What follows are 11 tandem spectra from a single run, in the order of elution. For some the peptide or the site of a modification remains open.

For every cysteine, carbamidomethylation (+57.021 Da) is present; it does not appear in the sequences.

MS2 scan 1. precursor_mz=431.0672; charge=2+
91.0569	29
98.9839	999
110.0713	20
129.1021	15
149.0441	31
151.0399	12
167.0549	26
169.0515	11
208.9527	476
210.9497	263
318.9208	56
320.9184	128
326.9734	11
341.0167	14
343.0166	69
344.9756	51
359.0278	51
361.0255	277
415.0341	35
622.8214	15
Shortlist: unidentified
Observed mass: 860.120 Da

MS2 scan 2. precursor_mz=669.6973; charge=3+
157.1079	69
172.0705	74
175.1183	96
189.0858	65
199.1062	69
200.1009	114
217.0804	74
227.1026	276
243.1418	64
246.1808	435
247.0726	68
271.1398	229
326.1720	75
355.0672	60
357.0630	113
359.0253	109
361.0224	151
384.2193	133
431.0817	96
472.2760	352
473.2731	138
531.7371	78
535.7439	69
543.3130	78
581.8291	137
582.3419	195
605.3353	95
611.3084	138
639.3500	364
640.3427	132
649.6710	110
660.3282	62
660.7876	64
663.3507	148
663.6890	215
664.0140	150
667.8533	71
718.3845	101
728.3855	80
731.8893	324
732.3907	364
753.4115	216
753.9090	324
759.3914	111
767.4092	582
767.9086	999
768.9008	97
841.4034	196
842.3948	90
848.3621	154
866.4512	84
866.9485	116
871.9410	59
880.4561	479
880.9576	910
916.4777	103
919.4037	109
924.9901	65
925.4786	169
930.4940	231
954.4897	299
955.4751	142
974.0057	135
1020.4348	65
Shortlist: not identified
Observed mass: 2006.070 Da

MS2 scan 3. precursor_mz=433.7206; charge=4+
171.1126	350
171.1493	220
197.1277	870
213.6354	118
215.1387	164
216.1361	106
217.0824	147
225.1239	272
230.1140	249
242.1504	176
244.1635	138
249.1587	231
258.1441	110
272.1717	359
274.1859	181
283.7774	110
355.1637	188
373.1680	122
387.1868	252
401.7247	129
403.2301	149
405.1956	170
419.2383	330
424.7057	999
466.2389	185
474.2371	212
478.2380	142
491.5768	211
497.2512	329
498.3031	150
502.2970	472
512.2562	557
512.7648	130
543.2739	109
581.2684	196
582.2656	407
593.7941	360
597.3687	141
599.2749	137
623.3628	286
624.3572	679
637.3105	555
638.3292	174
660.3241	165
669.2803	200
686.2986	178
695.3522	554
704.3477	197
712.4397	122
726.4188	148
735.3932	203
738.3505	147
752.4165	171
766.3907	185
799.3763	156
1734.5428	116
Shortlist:
1. ELGLEKDDKDAIEEK, very likely
Formula: C73H122N18O30
Observed mass: 1730.853 Da
Peak labels: 497.2512 y13+++, 225.1239 b2-H2O, 387.1868 y3-H2O, 474.2371 y8++, 704.3477 y6, 405.1956 y3, 660.3241 y11++, 215.1387 a2, 478.2380 y12+++, 599.2749 b11-NH3++, 258.1441 y2-H2O

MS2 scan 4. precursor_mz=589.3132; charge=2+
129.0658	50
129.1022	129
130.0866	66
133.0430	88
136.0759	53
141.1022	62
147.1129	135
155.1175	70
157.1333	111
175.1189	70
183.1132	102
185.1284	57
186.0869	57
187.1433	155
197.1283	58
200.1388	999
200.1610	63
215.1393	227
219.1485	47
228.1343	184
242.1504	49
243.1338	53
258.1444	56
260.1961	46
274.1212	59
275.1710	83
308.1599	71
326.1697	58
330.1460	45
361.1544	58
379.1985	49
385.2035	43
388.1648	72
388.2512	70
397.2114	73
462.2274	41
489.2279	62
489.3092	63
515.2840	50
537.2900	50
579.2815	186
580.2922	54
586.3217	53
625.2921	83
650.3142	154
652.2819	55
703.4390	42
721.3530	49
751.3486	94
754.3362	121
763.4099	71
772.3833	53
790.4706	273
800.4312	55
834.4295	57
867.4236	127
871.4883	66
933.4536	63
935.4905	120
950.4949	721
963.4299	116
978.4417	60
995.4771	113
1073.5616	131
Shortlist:
1. NICSLTTIQK, very likely
Formula: C49H88N14O17S
Observed mass: 1176.612 Da
Peak labels: 200.1388 a2, 950.4949 y8, 790.4706 y7, 215.1393 internal LT, 228.1343 b2, 187.1433 internal LT-CO, 147.1129 y1, 129.1022 y1-H2O, 133.0430 imm C(cam), 275.1710 y2, 388.1648 b3, 388.2512 y3, 130.0866 y1-NH3, 489.3092 y4, 274.1212 internal IC, 197.1283 internal LT-H2O, 361.1544 internal ICS, 258.1444 y2-NH3, 242.1504 internal IQ, 703.4390 y6
Further peaks fit a co-eluting peptide: AIQLEYSEAR, 2+, precursor 590.30. Ions: 175.1189 y1, 185.1284 b2, 462.2274 y4, 625.2921 y5, 754.3362 y6, 867.4236 y7, 995.4771 y8

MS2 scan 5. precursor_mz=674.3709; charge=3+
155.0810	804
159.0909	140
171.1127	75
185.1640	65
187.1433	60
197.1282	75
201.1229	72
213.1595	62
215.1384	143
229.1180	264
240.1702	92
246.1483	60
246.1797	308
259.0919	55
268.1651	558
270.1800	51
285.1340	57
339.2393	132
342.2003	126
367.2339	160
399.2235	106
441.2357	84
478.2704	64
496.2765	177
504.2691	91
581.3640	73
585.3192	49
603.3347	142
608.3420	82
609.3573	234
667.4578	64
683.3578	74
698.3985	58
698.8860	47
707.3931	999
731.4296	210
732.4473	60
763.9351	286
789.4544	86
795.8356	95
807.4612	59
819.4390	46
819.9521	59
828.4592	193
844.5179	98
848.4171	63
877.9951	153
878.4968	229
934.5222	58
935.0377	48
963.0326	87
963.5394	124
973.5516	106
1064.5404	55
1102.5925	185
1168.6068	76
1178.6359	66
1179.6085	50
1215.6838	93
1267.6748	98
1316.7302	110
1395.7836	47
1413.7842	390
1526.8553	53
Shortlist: unknown
Observed mass: 2020.091 Da

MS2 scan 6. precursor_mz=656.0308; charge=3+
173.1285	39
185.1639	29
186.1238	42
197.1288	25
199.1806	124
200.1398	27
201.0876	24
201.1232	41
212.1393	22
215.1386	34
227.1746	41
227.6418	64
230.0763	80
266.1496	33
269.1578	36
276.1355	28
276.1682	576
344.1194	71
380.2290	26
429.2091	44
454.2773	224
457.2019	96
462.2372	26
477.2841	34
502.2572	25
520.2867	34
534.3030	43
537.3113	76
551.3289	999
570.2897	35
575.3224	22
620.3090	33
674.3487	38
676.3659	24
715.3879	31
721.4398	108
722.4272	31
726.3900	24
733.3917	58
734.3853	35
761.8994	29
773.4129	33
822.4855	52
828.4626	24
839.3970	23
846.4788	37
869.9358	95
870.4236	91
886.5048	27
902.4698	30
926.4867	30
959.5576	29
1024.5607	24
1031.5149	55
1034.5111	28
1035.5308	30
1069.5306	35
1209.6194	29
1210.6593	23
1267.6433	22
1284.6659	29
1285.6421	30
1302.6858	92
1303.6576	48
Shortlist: no confident match
Observed mass: 1965.071 Da

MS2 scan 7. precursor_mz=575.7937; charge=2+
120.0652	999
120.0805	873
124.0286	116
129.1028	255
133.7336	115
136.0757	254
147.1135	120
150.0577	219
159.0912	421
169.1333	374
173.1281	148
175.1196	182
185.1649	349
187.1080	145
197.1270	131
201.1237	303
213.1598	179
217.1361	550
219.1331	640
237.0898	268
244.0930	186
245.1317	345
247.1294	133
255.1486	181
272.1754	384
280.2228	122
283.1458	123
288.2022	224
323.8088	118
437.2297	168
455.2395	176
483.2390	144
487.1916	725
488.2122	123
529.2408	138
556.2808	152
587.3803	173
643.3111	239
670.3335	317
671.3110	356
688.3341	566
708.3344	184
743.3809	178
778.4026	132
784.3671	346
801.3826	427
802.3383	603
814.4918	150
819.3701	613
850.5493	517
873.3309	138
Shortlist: no confident match
Observed mass: 1149.573 Da

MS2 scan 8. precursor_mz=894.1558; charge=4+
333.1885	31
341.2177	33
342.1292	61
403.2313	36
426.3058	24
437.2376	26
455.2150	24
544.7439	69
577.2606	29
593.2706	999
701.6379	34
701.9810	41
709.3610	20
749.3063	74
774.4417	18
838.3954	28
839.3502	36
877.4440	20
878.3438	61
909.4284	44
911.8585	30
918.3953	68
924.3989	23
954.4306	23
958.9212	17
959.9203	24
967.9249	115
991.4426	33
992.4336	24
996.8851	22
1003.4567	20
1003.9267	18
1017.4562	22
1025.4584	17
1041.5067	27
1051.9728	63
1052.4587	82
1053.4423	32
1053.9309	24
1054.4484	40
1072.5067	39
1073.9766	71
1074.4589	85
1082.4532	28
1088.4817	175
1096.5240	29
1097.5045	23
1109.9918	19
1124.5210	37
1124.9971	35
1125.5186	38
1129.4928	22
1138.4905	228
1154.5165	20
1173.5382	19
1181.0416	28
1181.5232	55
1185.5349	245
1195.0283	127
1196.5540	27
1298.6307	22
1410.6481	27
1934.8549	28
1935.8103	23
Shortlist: unassigned
Observed mass: 3572.594 Da

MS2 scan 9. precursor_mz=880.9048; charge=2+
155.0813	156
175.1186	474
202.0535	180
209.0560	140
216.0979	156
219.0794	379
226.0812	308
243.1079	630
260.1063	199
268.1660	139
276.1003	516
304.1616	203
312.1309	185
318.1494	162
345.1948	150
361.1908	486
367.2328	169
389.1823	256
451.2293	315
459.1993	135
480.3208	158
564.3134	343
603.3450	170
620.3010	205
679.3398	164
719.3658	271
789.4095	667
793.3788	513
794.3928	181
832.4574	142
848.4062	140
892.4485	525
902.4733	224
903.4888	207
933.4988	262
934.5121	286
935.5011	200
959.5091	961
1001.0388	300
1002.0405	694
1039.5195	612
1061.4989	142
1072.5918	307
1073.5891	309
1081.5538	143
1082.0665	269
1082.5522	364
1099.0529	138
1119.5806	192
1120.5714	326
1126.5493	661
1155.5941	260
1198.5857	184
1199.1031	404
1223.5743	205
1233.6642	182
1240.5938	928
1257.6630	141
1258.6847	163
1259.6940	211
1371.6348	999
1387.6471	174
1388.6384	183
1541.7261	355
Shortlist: unidentified
Observed mass: 1759.795 Da
Some peaks fit a peptide that may have been co-isolated: NQSFCPTVNLDKLWTLVSEQTR, 3+, precursor 879.44. Ions: 175.1186 y1, 243.1079 b2, 620.3010 y5, 719.3658 y6, 832.4574 y7, 933.4988 y8, 1119.5806 y9

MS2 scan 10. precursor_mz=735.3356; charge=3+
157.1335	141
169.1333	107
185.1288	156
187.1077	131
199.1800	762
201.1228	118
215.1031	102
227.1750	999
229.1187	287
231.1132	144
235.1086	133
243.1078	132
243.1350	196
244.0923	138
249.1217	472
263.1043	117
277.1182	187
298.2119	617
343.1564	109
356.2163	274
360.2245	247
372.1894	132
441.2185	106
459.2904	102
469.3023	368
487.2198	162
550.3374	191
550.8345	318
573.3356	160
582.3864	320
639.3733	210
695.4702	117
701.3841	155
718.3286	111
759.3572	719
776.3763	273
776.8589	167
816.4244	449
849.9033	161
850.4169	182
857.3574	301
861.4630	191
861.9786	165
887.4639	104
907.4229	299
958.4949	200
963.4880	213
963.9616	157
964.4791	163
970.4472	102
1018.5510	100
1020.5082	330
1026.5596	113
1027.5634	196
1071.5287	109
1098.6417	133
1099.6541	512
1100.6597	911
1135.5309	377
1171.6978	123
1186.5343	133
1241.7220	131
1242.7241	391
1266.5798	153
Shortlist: no confident match
Observed mass: 2202.985 Da

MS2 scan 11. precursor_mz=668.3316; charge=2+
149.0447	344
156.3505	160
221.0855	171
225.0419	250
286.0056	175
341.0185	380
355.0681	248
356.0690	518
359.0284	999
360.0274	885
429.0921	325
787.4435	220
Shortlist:
1. MCVGTQEVQKR, toss-up
Observed mass: 1334.649 Da
Peak labels: 787.4435 y6

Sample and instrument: The sample originates from Cricetulus griseus. Sample details: strain: CHO-K1 (monoclonal antibody producing); material: cells; medium: SFM-II; treatment: temperature shift to 31 °C. Digestion enzyme: trypsin. Run on Orbitrap Eclipse, fragmented with HCD.